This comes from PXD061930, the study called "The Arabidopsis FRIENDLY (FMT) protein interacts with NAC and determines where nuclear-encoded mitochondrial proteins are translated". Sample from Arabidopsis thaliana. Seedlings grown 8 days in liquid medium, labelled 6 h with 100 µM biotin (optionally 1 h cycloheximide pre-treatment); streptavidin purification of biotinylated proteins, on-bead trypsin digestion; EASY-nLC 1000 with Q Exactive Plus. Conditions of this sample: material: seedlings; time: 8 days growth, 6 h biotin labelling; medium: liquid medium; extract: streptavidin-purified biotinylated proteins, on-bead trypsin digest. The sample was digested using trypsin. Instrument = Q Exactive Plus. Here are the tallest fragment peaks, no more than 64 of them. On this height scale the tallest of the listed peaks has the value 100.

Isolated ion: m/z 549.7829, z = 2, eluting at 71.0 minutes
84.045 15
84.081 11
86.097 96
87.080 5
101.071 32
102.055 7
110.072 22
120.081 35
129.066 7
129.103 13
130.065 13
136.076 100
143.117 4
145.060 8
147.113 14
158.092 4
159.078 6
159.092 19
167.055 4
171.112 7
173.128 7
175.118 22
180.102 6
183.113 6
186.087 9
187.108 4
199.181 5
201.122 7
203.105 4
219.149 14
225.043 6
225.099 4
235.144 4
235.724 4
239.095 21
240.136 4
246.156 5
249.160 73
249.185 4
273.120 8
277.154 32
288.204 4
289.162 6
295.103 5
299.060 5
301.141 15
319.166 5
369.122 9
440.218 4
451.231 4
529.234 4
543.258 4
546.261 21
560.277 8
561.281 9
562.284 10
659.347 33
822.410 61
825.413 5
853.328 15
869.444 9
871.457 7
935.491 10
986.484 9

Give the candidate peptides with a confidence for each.
YLYLQENR (high, 99%)

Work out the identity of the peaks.
immonium Y = 136.076, immonium L/I = 86.097, a2 = 249.160, y6 = 822.410, y5 = 659.347, b2 = 277.154, immonium Q = 101.071, y1 = 175.118, y4 = 546.261, immonium E-H2O = 84.045, y7 = 935.491, immonium E = 102.055, y2 = 289.162, b3 = 440.218, y1-NH3 = 158.092, y4-NH3 = 529.234

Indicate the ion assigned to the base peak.
m/z 136.076 represents immonium Y, namely the immonium ion of tyrosine.

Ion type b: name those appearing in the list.
b2 and b3.

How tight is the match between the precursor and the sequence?
The expected m/z is 549.7826, making the error +0.6 ppm.